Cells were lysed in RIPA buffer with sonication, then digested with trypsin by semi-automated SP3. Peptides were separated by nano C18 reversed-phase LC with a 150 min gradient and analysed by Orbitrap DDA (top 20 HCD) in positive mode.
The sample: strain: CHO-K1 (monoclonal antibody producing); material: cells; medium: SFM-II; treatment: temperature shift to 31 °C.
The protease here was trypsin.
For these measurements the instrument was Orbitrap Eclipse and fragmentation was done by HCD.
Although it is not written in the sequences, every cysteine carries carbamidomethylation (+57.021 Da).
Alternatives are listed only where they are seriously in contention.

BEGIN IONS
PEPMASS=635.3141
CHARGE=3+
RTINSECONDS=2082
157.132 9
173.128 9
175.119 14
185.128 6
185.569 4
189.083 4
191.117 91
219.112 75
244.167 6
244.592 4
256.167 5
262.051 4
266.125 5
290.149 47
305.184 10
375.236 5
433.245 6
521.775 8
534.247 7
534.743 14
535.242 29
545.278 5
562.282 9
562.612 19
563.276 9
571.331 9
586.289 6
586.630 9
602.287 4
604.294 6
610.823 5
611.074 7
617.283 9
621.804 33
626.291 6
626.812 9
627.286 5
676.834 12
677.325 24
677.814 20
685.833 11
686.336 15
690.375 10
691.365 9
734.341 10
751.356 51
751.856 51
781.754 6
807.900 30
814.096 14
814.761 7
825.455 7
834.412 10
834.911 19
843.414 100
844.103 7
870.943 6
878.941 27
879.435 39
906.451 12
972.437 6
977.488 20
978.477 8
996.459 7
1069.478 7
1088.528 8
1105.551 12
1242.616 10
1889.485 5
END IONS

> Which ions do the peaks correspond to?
{"305.184": "y3 +TGK", "433.245": "y4 +Q", "562.282": "y5 +E", "690.375": "y6 +K", "906.451": "y8 +TD", "977.488": "y9 +A", "1105.551": "y10 +Q", "1242.616": "y11 +H", "621.804": "y11^2", "685.833": "y12^2 +Q", "751.356": "y13^2 +M", "807.900": "y14^2 +L", "843.414": "y15^2 +A", "562.612": "y15^3", "878.941": "y16^2 +A", "586.289": "y16^3", "219.112": "b2 +FA", "290.149": "b3 +A", "1088.528": "y10-17", "676.834": "y12-18^2", "677.325": "y12-17^2", "834.412": "y15-18^2", "834.911": "y15-17^2", "191.117": "a2", "157.132": "internal-AL-28", "185.128": "internal-AL", "256.167": "internal-AAL", "266.125": "internal-QH", "686.336": "y12^2 13C", "751.856": "y13^2 13C", "879.435": "y16^2 13C"}

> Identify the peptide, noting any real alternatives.
FAALMQHQATDKEQTGK
Probability correct: 99%